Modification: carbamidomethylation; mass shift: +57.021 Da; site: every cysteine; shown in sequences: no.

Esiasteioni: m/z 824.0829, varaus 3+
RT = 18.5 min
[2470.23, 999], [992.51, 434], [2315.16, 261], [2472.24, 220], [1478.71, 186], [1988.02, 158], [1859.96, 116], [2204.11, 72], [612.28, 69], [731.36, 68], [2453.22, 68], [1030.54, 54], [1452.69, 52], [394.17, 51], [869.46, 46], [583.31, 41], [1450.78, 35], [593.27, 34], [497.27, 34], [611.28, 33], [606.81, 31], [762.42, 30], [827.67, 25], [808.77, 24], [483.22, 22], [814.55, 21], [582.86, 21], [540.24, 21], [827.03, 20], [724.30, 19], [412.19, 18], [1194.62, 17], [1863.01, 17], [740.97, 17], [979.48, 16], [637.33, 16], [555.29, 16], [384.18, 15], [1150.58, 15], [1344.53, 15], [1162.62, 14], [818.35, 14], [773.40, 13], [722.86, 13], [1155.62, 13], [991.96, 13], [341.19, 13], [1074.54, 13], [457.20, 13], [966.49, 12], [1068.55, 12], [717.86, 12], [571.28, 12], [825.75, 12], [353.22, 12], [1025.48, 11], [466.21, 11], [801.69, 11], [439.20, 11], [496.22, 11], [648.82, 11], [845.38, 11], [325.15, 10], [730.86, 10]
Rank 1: GPP(+15.99)GSAGAP(+15.99)GKDGLNGLP(+15.99)GPIGP(+15.99)P(+15.99)GPR
Probability correct: 10%
Next best: GPP(+15.99)GSAGAP(+15.99)GKDGLNGLP(+15.99)GPIGPP(+15.99)GP(+15.99)R (10%); GP(+15.99)PGSAGAP(+15.99)GKDGLNGLP(+15.99)GPIGP(+15.99)P(+15.99)GPR (5%); GP(+15.99)PGSAGAP(+15.99)GKDGLNGLP(+15.99)GPIGPP(+15.99)GP(+15.99)R (5%); anything else (70%)
The peaks do not settle the modification site.
Measured neutral mass: 2469.227 Da
Peak assignments for the first candidate:
[2470.23, 999] (precursor+), [992.51, 434] (y10+), [2315.16, 261] (?), [2472.24, 220] (?), [1478.71, 186] (b17+), [1988.02, 158] (y21+), [1859.96, 116] (y19+), [2204.11, 72] (?), [612.28, 69] (?), [731.36, 68] (b17-NH3++), [2453.22, 68] (?), [1030.54, 54] (?), [1452.69, 52] (?), [394.17, 51] (b5-H2O+), [869.46, 46] (?), [583.31, 41] (?), [1450.78, 35] (?), [593.27, 34] (b8-H2O+), [497.27, 34] (?), [611.28, 33] (b8+), [606.81, 31] (?), [762.42, 30] (?), [827.67, 25] (?), [808.77, 24] (?), [483.22, 22] (b6+), [814.55, 21] (?), [582.86, 21] (?), [540.24, 21] (b7+), [827.03, 20] (?), [724.30, 19] (?), [412.19, 18] (?), [1194.62, 17] (?), [1863.01, 17] (?), [740.97, 17] (?), [979.48, 16] (?), [637.33, 16] (?), [555.29, 16] (y5+), [384.18, 15] (?), [1150.58, 15] (?), [1344.53, 15] (?), [1162.62, 14] (y12+), [818.35, 14] (?), [773.40, 13] (?), [722.86, 13] (?), [1155.62, 13] (?), [991.96, 13] (?), [341.19, 13] (?), [1074.54, 13] (?), [457.20, 13] (?), [966.49, 12] (?), [1068.55, 12] (?), [717.86, 12] (?), [571.28, 12] (?), [825.75, 12] (?), [353.22, 12] (?), [1025.48, 11] (?), [466.21, 11] (?), [801.69, 11] (?), [439.20, 11] (?), [496.22, 11] (?), [648.82, 11] (?), [845.38, 11] (?), [325.15, 10] (b4+), [730.86, 10] (b17-H2O++)

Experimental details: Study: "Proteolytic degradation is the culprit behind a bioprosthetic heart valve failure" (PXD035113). In terms of species, the sample is from Homo sapiens. Digestion enzyme: trypsin. Data were collected on maXis.